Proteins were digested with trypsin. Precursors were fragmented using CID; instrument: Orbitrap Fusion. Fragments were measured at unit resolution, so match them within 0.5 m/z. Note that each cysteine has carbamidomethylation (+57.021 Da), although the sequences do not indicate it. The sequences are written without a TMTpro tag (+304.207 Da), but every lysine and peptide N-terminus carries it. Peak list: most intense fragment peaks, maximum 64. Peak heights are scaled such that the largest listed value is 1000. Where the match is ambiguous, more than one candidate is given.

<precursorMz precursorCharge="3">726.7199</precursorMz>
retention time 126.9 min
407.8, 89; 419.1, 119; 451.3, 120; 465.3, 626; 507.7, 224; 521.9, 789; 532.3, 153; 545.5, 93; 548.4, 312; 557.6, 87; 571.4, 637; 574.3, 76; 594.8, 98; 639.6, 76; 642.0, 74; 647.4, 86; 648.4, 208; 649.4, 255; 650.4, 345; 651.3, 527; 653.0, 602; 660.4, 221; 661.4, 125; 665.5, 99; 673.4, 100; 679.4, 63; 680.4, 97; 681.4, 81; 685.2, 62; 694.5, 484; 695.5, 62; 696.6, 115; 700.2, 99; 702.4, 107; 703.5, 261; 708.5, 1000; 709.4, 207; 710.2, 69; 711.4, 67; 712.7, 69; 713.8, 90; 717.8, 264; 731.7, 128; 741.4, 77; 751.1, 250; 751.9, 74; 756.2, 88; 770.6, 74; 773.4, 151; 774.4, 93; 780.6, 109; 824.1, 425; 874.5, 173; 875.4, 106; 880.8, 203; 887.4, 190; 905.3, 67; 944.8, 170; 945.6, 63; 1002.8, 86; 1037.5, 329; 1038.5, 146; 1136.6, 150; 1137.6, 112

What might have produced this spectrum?
THAAEDIVYTLQLEDR [99%]

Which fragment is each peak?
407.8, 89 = b5^2+; 419.1, 119 = y3; 451.3, 120 = ?; 465.3, 626 = b6^2+; 507.7, 224 = ?; 521.9, 789 = b7^2+; 532.3, 153 = y4; 545.5, 93 = ?; 548.4, 312 = ?; 557.6, 87 = ?; 571.4, 637 = b8^2+; 574.3, 76 = ?; 594.8, 98 = ?; 639.6, 76 = ?; 642.0, 74 = ?; 647.4, 86 = ?; 648.4, 208 = ?; 649.4, 255 = ?; 650.4, 345 = ?; 651.3, 527 = ?; 653.0, 602 = b9^2+; 660.4, 221 = y5; 661.4, 125 = y5 iso1; 665.5, 99 = ?; 673.4, 100 = ?; 679.4, 63 = ?; 680.4, 97 = ?; 681.4, 81 = ?; 685.2, 62 = ?; 694.5, 484 = b10-H2O^2+; 695.5, 62 = ?; 696.6, 115 = ?; 700.2, 99 = ?; 702.4, 107 = ?; 703.5, 261 = b10^2+; 708.5, 1000 = ?; 709.4, 207 = ?; 710.2, 69 = ?; 711.4, 67 = ?; 712.7, 69 = ?; 713.8, 90 = ?; 717.8, 264 = ?; 731.7, 128 = ?; 741.4, 77 = ?; 751.1, 250 = b11-H2O^2+; 751.9, 74 = ?; 756.2, 88 = ?; 770.6, 74 = ?; 773.4, 151 = y6; 774.4, 93 = y6 iso1; 780.6, 109 = ?; 824.1, 425 = b12^2+; 874.5, 173 = y7; 875.4, 106 = y7 iso1; 880.8, 203 = b13^2+; 887.4, 190 = ?; 905.3, 67 = ?; 944.8, 170 = ?; 945.6, 63 = ?; 1002.8, 86 = b15^2+; 1037.5, 329 = y8; 1038.5, 146 = y8 iso1; 1136.6, 150 = y9; 1137.6, 112 = y9 iso1

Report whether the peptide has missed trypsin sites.
Missed sites: 0.